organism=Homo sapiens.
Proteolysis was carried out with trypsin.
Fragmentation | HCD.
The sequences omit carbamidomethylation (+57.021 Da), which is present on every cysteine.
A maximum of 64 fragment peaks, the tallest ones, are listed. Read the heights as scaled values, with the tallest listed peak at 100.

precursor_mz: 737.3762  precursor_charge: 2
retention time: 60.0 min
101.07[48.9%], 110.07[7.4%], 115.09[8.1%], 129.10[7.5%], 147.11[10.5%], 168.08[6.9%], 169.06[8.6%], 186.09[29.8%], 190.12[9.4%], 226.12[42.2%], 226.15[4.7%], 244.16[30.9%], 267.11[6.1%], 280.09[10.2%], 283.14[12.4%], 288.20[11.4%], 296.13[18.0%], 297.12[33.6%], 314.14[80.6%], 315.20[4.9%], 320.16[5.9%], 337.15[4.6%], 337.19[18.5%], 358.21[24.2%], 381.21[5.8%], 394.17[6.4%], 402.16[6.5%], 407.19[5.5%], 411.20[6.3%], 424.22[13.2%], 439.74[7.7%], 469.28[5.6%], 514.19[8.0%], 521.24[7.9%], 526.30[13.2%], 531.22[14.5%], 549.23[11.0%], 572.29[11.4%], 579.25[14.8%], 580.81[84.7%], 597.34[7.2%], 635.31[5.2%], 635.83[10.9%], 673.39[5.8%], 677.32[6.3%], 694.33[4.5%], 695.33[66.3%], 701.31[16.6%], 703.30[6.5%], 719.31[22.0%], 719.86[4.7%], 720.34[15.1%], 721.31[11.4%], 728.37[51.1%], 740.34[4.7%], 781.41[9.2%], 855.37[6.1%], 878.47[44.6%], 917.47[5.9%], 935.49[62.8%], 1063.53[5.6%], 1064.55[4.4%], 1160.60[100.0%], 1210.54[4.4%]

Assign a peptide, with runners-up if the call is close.
QGQPQGPPSAGPQPK (firm)

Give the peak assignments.
- 101.07: a1+
- 129.10: y1-H2O+
- 147.11: y1+
- 168.08: b2-H2O+
- 169.06: b2-NH3+
- 186.09: b2+
- 226.12: internal-QP
- 226.15: y2-H2O+
- 244.16: y2+
- 283.14: internal-GQP
- 296.13: b3-H2O+
- 297.12: b3-NH3+
- 314.14: b3+
- 394.17: b4-NH3+
- 411.20: b4+
- 439.74: y9++
- 469.28: y4+
- 526.30: y5+
- 572.29: y12-NH3++
- 579.25: b6-NH3+
- 580.81: y12++
- 635.83: y13-H2O++
- 728.37: precursor-H2O++
- 781.41: y8+
- 878.47: y9+
- 935.49: y10+
- 1160.60: y12+

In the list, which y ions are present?
y1, y2, y4, y5, y8, y9, y10 and y12.

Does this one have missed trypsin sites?
No site was missed.

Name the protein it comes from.
Maestro heat-like repeat-containing protein family member 6 (MROH6, A6NGR9), residues 32 to 46.